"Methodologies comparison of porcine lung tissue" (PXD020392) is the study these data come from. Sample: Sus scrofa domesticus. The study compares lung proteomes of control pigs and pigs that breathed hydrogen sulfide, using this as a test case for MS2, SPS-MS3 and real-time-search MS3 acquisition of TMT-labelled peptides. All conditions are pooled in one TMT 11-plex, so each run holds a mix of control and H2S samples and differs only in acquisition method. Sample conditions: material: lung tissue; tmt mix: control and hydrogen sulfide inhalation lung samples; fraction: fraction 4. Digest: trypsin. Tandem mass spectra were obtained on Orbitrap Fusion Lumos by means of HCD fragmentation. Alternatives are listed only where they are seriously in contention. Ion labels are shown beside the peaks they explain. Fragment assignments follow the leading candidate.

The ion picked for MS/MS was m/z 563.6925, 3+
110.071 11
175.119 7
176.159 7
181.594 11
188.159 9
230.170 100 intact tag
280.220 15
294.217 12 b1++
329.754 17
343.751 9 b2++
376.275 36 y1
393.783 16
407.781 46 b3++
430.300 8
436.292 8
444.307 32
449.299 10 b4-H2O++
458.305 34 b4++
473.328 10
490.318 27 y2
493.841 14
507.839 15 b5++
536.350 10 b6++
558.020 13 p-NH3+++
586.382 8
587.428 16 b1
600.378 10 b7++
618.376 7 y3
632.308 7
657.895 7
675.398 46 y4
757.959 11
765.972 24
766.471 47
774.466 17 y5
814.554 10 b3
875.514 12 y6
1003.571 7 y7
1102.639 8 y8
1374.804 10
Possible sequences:
1) (tmt)-K(tmt)VQTVGQNK(tmt), almost certain, 99%
PTMs: a TMT 6/10/11-plex tag on the N-terminus, a TMT 6/10/11-plex tag on K1 and a TMT 6/10/11-plex tag on K9 | Molecular formula: C66[13C]12H136N17[15N]3O20 | Calculated mass: 1688.0553 Da | Error: +0.2 ppm | Matched intensity: 62% | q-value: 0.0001 | Precursor neutral mass: 1688.056 Da